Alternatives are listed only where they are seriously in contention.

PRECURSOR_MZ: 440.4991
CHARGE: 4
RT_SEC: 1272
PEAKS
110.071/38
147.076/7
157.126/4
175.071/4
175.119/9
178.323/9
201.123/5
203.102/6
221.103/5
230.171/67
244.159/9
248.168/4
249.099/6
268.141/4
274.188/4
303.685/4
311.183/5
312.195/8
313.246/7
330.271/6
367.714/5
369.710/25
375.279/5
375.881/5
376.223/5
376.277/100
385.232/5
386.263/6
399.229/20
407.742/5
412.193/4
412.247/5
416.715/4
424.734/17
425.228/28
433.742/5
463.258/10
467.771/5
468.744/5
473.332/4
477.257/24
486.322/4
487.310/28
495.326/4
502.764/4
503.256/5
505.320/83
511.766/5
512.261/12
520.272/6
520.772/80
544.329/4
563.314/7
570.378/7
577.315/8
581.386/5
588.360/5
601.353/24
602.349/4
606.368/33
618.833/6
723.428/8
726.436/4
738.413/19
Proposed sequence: SSQHK(tmt)QDLTEK(tmt)
Confidence in the match: 99%
Modifications: a TMT 6/10/11-plex tag on K5 and a TMT 6/10/11-plex tag on K11; Calculated mass: 1757.9678 Da; Precursor mass error: -0.3 ppm; Share of listed intensity explained: 65%; Cleavages seen: 7 of 10; Source protein: Cytoskeleton-associated protein 4 (CKAP4, Q07065); Position in protein: 178-188; Protein's organism: Homo sapiens; Stretches of unproven order: Q3-K5
Ion assignments: 110.07 = imm(H) | 147.08 = a2 | 175.07 = b2 | 230.17 = whole tag | 244.16 = y2-H2O^2 | 303.69 = y3^2 | 376.28 = y1 | 399.23 = b5^2 | 463.26 = b6^2 | 487.31 = y2-H2O | 495.33 = int(HK(tmt)) | 505.32 = y2 | 511.77 = b7-H2O^2 | 512.26 = b7-NH3^2 | 520.77 = b7^2 | 577.32 = b8^2 | 588.36 = y3-H2O | 601.35 = int(K(tmt)QD) | 606.37 = y3 | 618.83 = b9-H2O^2 | 738.41 = int(HK(tmt)QD)

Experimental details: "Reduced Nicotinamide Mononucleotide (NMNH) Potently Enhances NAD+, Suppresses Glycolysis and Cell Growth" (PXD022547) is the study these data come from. The biological source of the sample is Homo sapiens. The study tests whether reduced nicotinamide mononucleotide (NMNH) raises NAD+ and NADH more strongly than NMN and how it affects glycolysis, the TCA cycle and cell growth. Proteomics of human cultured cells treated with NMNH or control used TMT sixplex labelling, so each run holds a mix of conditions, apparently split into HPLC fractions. The sample: material: cultured cells. Cleavage enzyme: trypsin. Instrument: Orbitrap Fusion Lumos (fragmentation by HCD).